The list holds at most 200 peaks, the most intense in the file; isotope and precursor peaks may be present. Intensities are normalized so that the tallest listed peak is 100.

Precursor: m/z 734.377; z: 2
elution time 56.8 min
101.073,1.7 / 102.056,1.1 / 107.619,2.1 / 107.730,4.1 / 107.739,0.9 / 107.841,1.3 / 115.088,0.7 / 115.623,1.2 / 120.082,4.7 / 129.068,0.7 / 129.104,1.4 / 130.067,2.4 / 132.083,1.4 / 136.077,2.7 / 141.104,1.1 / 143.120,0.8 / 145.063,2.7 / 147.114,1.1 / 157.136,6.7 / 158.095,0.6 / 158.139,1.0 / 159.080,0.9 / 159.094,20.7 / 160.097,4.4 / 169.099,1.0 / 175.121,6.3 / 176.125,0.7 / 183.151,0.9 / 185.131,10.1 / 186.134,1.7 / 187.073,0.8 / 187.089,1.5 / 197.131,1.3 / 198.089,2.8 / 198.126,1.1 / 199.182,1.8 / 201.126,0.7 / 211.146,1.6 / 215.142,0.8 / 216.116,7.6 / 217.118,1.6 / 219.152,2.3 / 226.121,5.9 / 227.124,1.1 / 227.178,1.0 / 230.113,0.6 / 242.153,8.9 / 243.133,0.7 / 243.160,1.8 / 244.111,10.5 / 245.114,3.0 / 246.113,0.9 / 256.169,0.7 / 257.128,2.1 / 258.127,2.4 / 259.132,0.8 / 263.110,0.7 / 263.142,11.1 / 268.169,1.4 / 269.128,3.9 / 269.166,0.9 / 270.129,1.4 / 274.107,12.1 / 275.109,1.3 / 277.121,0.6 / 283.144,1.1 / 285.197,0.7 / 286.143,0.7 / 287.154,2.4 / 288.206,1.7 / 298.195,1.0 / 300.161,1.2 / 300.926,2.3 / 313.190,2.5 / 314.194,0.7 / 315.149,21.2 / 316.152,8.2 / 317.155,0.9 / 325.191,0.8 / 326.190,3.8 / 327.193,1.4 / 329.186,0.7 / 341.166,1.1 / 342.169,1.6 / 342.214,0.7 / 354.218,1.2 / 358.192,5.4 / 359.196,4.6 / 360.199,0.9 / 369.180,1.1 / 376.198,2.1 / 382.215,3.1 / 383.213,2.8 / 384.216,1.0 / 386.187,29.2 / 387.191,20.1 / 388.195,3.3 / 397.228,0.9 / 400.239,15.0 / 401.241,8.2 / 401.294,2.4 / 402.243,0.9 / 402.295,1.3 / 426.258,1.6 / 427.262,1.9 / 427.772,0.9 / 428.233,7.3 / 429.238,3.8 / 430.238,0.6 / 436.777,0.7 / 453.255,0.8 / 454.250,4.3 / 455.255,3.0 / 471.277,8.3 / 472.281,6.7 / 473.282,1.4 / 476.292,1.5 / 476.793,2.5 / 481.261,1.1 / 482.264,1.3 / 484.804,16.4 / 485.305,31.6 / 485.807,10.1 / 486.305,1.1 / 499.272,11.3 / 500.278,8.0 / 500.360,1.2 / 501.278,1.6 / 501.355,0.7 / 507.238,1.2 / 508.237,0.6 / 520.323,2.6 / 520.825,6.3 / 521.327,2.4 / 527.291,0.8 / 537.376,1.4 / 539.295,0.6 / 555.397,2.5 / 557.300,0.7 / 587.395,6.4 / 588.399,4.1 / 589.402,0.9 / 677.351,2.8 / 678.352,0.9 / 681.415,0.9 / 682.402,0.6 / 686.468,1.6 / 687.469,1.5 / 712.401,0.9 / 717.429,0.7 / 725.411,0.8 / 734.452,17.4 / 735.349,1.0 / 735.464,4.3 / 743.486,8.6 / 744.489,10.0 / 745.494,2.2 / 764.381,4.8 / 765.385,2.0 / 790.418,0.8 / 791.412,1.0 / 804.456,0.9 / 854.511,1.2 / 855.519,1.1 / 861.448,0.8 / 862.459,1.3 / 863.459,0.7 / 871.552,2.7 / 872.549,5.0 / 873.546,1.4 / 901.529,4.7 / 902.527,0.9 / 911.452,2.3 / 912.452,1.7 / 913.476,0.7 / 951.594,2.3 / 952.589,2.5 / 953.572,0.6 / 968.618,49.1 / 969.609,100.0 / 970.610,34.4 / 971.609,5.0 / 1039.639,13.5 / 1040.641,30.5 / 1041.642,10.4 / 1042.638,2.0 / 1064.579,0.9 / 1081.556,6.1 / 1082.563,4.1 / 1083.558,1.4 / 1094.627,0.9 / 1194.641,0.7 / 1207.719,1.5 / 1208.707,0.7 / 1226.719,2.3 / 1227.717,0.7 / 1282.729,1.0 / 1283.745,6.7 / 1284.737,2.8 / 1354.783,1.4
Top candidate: SGEILGFSGLMGSGR
P(correct): 0.90
Modifications: none; Intensity explained: 8%; Bond coverage: 9 of 14; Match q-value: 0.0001; Residues whose order the peaks leave open: S1-G2, L5-G6, G9-L10, G12-G14
Annotation: E immonium 102.056, F immonium 120.082, b2 145.063, y1-NH3 158.095, y1 175.121, y1 isotope 176.125, a3 246.113, b3 274.107, b3 isotope 275.109, y4-H2O 358.192, b4-H2O 369.180, y4 376.198, b5-H2O 482.264, y5 507.238, y5 isotope 508.237, b6-H2O 539.295, b6 557.300, y7 677.351, y7 isotope 678.352, y8 764.381, y8 isotope 765.385, b8 791.412, y9 911.452, y9 isotope 912.452, y11 1081.556, y11 isotope 1082.563, y11 2nd isotope 1083.558, y12 1194.641
Likely co-fragmented peptide: IAGWAPQGVSVLIR, 2+, precursor 733.94. Ions: b2 185.131, b3 242.153, y2 288.206, y3 401.294, b4 428.233, b5 499.272, y4 500.360, y5 587.395, y6 686.468, y7 743.486, y8 871.552, y10 1039.639

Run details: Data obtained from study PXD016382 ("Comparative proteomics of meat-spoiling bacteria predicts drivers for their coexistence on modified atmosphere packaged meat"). Peptides were generated by digestion with trypsin. The peptide ions were fragmented by HCD; the mass spectrometer was Q Exactive HF-X.